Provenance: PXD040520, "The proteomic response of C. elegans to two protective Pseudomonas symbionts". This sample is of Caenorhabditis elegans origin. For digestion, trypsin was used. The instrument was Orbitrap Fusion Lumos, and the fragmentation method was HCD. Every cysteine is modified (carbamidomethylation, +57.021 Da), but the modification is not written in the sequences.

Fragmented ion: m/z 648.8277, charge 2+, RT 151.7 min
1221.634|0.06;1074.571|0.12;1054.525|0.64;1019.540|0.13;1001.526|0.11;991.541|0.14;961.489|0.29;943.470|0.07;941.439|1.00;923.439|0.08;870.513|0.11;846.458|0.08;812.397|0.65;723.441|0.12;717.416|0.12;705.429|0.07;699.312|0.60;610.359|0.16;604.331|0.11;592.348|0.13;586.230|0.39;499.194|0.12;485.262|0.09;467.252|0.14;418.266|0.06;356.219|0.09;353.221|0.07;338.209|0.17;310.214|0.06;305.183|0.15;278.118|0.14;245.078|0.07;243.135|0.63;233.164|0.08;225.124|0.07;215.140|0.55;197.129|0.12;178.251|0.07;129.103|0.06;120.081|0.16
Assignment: unassigned